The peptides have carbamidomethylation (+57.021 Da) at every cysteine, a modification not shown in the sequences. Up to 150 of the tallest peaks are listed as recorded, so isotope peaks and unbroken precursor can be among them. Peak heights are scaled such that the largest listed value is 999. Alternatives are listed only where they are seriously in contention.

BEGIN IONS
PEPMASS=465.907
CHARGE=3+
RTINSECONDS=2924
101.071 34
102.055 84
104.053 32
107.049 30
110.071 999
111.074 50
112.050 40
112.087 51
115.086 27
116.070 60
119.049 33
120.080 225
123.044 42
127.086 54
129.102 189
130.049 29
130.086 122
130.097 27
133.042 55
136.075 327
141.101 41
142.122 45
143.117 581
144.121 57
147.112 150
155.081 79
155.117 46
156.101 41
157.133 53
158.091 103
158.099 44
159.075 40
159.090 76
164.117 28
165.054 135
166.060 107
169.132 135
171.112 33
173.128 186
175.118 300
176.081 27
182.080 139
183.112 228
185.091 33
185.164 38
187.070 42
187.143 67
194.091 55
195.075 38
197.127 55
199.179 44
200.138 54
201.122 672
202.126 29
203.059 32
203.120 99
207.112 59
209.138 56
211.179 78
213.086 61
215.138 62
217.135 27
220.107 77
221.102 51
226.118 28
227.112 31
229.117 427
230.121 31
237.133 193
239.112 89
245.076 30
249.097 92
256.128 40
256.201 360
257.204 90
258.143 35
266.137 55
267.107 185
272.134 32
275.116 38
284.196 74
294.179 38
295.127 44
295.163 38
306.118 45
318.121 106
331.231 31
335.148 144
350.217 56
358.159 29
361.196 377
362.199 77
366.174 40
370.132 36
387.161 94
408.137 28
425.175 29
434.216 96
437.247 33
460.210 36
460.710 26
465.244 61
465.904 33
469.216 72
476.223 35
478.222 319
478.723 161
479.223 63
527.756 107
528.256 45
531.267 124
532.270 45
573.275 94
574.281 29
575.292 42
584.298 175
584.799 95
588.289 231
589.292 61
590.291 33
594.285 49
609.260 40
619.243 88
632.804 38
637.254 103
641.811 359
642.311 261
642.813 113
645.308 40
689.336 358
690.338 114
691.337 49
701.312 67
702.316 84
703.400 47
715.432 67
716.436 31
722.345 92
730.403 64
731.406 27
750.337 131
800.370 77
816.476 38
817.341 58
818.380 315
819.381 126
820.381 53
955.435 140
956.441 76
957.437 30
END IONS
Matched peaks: 175.118 y1 +R, 335.148 y2 +C, 434.216 y3 +V, 531.267 y4 +P, 266.137 y4^2+, 588.289 y5 +G, 689.336 y6 +T, 818.380 y7 +E, 955.435 y8 +H, 478.222 y8^2+, 527.756 y9^2+ +V, 584.298 y10^2+ +I, 641.811 y11^2+ +D, 229.117 b2 +LD, 158.091 y1-NH3, 318.121 y2-NH3, 800.370 y7-H2O, 469.216 y8-H2O^2+, 575.292 y10-H2O^2+, 632.804 y11-H2O^2+, 201.122 a2, 465.904 precursor^3+, 127.086 internal GP-CO, 155.081 internal GP, 159.075 internal TG, 169.132 internal PV-CO, 197.127 internal PV, 209.138 internal VH-CO, 237.133 internal VH, 239.112 internal HE-CO, 249.097 internal HE-H2O, 256.128 internal TGP, 267.107 internal HE, 350.217 internal IVH, 366.174 internal VHE, 425.175 internal HETG, 465.244 internal DIVH, 102.055 immonium E, 110.071 immonium H, 112.087 immonium R-NH3, 133.042 immonium C(cam), 111.074 immonium H iso1, 202.126 a2 iso1, 230.121 b2 iso1, 478.723 y8^2+ iso1, 479.223 y8^2+ iso2, 528.256 y9^2+ iso1, 532.270 y4 iso1, 584.799 y10^2+ iso1, 589.292 y5 iso1, 590.291 y5 iso2, 642.311 y11^2+ iso1, 642.813 y11^2+ iso2, 690.338 y6 iso1, 691.337 y6 iso2, 819.381 y7 iso1, 820.381 y7 iso2, 956.441 y8 iso1, 957.437 y8 iso2
Interpretation: LDIVHETGPVCR - confident
Mods: only the fixed ones; Elemental formula: C59H98N18O19S; Calculated monoisotopic mass: 1394.6976 Da; Share of listed intensity explained: 54%; Bonds covered: 11 of 11; Measured neutral mass: 1394.699 Da

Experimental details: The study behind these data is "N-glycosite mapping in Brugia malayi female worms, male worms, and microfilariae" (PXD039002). The sample was sourced from Brugia malayi. Recorded for this sample: material: microfilariae; time: microfilariae; treatment: PNGase F deglycosylation in 18O water; extract: total tryptic peptides (no enrichment). Proteins were digested with trypsin. Fragmentation: HCD; instrument: Q Exactive.